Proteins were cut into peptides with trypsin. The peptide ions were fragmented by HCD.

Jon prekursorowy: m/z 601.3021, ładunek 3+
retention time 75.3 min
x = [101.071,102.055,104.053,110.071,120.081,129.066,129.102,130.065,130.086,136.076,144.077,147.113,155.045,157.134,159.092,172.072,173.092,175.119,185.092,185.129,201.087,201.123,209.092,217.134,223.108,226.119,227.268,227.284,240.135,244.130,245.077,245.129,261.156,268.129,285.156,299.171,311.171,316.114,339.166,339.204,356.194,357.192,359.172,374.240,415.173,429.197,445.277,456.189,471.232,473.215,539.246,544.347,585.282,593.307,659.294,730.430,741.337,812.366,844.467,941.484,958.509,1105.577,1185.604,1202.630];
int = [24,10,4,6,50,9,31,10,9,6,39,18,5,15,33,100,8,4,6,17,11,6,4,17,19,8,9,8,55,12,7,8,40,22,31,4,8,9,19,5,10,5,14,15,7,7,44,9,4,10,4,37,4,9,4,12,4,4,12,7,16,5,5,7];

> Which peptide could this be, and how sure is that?
(carb)-QLAEDPFNNWVALNK
Match probability: 85%
Competing matches: something else (15%)

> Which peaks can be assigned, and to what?
147.11	y1
261.16	y2
374.24	y3
445.28	y4
544.35	y5
730.43	y6
844.47	y7
958.51	y8
1105.58	y9
1202.63	y10
172.07	b1
285.16	b2
356.19	b3
129.10	y1-H2O
130.09	y1-NH3
244.13	y2-NH3
941.48	y8-NH3
1185.60	y10-NH3
593.31	y10-NH3 2+
268.13	b2-NH3
339.17	b3-NH3
144.08	a1
157.13	LA-CO internal
173.09	AE-CO internal
185.13	LA internal
201.09	AE internal
217.13	PF-CO internal
245.08	ED internal
245.13	PF internal
299.17	ALN internal
316.11	AED internal
357.19	WVA internal
359.17	PFN internal
415.17	NNW internal
429.20	LAED internal
471.23	NWVA internal
473.22	PFNN internal
659.29	PFNNW internal
101.07	imm Q
102.06	imm E
120.08	imm F
159.09	imm W

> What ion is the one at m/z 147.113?
That's y1 at m/z 147.113, in other words the last residue (K), charge 1+.

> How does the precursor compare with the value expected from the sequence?
By calculation the m/z is 601.3004, which means an error of +2.8 ppm.

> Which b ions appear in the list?
b1, b2 and b3.

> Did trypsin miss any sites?
No.